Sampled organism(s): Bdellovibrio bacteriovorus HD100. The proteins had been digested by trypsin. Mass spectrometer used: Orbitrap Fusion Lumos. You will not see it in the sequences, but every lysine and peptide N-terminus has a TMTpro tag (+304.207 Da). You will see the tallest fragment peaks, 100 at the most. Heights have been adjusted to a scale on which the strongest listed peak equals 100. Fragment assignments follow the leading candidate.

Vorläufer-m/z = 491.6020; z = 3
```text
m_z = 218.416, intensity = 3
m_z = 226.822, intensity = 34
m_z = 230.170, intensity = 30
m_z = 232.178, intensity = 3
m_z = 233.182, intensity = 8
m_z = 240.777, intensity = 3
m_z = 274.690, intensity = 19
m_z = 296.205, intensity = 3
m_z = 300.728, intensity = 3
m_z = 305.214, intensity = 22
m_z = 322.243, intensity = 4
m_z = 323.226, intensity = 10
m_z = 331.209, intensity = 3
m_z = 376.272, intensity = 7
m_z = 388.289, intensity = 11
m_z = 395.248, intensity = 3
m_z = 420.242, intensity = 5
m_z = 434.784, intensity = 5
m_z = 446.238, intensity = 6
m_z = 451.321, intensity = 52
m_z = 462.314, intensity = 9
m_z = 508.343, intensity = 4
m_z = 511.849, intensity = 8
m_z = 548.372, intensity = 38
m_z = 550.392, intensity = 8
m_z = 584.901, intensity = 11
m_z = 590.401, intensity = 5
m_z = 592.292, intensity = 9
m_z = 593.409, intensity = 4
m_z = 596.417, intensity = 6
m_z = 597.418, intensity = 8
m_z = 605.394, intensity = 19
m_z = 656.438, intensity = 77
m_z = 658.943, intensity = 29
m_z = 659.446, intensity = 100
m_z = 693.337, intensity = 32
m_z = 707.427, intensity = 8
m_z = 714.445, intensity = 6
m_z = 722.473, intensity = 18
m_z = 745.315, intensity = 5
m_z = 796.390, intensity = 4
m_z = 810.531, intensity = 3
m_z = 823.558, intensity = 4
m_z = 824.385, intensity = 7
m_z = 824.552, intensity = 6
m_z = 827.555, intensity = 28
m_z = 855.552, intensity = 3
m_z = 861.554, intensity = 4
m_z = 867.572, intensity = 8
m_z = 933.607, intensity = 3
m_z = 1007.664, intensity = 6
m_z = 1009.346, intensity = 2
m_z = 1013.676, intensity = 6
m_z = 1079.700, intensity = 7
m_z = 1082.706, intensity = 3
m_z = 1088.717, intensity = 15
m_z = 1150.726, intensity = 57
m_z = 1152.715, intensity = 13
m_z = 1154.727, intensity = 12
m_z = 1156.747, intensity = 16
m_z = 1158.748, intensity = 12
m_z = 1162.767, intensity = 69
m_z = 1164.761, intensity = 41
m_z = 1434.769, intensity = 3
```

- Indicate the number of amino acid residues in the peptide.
  8 residues.

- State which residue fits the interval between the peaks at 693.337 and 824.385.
  Peak-to-peak difference 131.048; matches methionine (M), residue mass 131.040.

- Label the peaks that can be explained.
  y1 451.321 | y2 548.372 | y2++ 274.690 | b1 420.242 | b3 592.292 | b4 693.337 | b5 824.385 | a5 796.390 | tag ion 305.214

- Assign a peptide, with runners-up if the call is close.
  DDGTMTPK [almost certain]